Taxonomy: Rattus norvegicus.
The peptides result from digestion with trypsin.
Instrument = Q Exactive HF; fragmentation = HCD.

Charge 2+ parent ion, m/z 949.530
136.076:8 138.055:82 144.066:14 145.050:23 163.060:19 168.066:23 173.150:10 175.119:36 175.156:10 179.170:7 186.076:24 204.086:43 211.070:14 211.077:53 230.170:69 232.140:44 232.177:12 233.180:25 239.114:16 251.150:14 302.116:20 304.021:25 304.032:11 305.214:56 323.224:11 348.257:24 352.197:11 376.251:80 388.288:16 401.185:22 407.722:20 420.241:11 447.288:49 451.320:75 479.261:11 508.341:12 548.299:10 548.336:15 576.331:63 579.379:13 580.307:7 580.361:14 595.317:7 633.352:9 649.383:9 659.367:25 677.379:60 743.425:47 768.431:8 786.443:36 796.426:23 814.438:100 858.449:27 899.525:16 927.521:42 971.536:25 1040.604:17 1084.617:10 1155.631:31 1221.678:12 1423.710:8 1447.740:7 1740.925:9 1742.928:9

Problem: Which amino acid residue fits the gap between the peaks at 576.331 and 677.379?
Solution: The distance between the peaks is 101.048, which fits the residue mass of threonine (T), 101.048.

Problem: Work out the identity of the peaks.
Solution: 451.320: y(1) +K[TMTpro] | 580.361: y(2) +E | 743.425: y(3) +Y | 858.449: y(4) +D | 971.536: y(5) +I | 1084.617: y(6) +L | 1221.678: y(7) +H | 376.251: b(1) +[TMTpro]-A | 447.288: b(2) +A | 576.331: b(3) +E | 677.379: b(4) +T | 814.438: b(5) +H | 407.722: b(5)^2 | 927.521: b(6) +L | 1040.604: b(7) +I | 1155.631: b(8) +D | 1447.740: b(10) +YE | 659.367: b(4)-H2O | 796.426: b(5)-H2O | 348.257: a(1) | 548.336: a(3) | 649.383: a(4) | 786.443: a(5) | 899.525: a(6) | 239.114: internal TH | 251.150: internal HL | 352.197: internal THL | 479.261: internal HLID | 136.076: immonium Y | 305.214: whole tag

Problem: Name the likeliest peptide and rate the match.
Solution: [TMTpro]-AAETHLIDYEK[TMTpro] 0.99

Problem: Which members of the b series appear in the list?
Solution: b1, b2, b3, b4, b5, b6, b7, b8 and b10.

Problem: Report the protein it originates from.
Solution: Ectonucleoside triphosphate diphosphohydrolase 5 (Entpd5, Q6P6S9), residues 335 to 345.